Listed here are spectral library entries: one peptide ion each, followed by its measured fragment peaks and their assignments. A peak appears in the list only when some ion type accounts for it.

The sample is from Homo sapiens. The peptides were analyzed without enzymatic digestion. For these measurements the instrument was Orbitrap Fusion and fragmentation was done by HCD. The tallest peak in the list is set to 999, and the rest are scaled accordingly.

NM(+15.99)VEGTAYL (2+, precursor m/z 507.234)
84.044; 19 <immonium E-H2O>
86.096; 420 <immonium L/I>
132.102; 375 <y1>
136.076; 999 <immonium Y>
198.088; 16 <b2-CH4SO>
207.113; 32 <int AY-CO>
229.119; 19 <int VE>
235.108; 32 <int AY>
245.059; 21 <b2-NH3>
262.086; 176 <b2>
295.166; 211 <y2>
297.156; 17 <b3-CH4SO>
361.154; 59 <b3>
366.203; 14 <y3>
490.198; 42 <b4>
498.229; 16 <precursor-H2O++>
547.219; 16 <b5>
620.270; 18 <a6>
630.256; 47 <b6-H2O>
648.267; 35 <b6>
655.305; 26 <b7-CH4SO>
701.293; 184 <b7-H2O>
719.304; 305 <b7>
818.367; 15 <b8-CH4SO>
854.372; 17 <a8>
864.356; 82 <b8-H2O>
882.366; 209 <b8>
Chance of being right: 99%